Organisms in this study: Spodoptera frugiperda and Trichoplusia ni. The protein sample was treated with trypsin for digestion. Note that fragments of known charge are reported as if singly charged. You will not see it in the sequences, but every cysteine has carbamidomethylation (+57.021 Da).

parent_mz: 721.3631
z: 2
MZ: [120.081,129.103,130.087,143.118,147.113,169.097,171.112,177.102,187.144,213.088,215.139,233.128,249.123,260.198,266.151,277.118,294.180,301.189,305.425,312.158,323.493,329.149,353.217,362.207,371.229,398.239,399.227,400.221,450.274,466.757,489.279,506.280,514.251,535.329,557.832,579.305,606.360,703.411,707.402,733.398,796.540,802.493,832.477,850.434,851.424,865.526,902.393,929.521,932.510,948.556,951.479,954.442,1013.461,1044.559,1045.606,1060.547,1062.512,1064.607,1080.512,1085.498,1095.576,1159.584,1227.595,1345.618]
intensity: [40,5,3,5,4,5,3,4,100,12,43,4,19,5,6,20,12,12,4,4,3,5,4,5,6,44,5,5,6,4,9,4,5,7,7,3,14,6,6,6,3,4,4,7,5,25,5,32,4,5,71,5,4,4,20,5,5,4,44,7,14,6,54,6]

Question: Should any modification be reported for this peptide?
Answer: Negative.

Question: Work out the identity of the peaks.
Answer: {"imm. F": 120.081, "y1-H2O+": 129.103, "y1-NH3+": 130.087, "y1+": 147.113, "a2+": 187.144, "b2+": 215.139, "internal FE-CO": 249.123, "y2+": 260.198, "internal FE": 277.118, "b3+": 362.207, "y3-NH3+": 371.229, "y4+": 535.329, "y5+": 606.360, "y7+": 850.434, "y8+": 951.479, "y9-H2O+": 1062.512, "y9+": 1080.512, "y10+": 1227.595}

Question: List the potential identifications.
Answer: TLFETEDAFQIK
Estimated confidence: very strong

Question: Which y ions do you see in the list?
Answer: y1, y2, y4, y5, y7, y8, y9 and y10.

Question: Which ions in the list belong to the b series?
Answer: b2 and b3.